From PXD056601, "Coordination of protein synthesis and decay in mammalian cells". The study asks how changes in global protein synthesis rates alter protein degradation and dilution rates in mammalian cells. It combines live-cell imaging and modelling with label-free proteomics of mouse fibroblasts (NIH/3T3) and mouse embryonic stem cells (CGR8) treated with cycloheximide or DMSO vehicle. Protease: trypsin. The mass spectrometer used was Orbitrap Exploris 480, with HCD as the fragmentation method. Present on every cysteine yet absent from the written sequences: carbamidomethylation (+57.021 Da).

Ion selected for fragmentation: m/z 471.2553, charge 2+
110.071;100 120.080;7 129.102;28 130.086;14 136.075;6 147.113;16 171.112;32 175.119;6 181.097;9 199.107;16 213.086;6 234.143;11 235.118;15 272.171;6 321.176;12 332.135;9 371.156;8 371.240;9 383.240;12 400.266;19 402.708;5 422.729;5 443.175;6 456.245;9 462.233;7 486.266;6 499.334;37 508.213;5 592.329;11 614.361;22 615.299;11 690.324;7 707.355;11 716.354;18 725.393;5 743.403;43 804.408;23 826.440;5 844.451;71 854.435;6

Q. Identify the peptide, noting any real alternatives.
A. PTEDVPRK (0.99)

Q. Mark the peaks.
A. y7 at 844.45, y6 at 743.40, y4 at 499.33, a2 at 171.11, y1-H2O at 129.10, y5 at 614.36, y3 at 400.27, y1 at 147.11, b2 at 199.11, y1-NH3 at 130.09, y3-NH3 at 383.24, b2-H2O at 181.10, b4 at 443.18, y7-H2O at 826.44, y7 2+ at 422.73, y6-H2O at 725.39

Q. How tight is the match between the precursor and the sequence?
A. Theoretical m/z = 471.2562, thus error = -1.9 ppm.